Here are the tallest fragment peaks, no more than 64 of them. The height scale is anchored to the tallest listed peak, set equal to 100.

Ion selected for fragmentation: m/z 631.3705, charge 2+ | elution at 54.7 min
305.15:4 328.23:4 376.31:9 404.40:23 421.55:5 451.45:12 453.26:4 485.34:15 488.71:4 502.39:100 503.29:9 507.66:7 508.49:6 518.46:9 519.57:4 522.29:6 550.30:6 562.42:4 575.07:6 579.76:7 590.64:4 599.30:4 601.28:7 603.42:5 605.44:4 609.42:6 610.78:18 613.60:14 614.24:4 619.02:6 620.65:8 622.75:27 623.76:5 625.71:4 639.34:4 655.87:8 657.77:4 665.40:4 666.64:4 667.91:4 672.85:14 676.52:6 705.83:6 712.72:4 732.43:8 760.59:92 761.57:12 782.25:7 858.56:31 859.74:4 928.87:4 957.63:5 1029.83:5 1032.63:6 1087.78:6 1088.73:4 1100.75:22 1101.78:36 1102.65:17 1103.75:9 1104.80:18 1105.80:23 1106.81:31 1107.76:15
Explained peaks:
- 376.31: a1+
- 404.40: b1+
- 485.34: y4-NH3+
- 502.39: y4+
- 503.29: y4+ 13C
- 518.46: b2+
- 603.42: a3+
- 613.60: b3-H2O+
- 622.75: precursor-H2O++
- 760.59: b4+
- 761.57: b4+ 13C
- 858.56: y7+
- 859.74: y7+ 13C
- 1087.78: b7+
- 1088.73: b7+ 13C
Best match: (+304.21)-VNLEPMVR (confidence 85%)
Elemental formula: C49[13C]7H97N13[15N]2O15S; Calculated mass: 1260.7185 Da; Mass error: +6.3 ppm; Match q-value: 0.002; From protein: Coiled-coil domain-containing protein 71L (CCDC71L, Q8N9Z2); Taxon: Homo sapiens; Neutral mass: 1260.726 Da

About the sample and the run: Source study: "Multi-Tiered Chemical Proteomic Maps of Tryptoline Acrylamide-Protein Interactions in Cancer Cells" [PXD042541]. Sampled organism(s): Homo sapiens. Recorded for this sample: strain: Ramos; material: cells. The protease used was trypsin. Precursors were fragmented using CID. The fragment scans are low resolution (about ±0.5 m/z).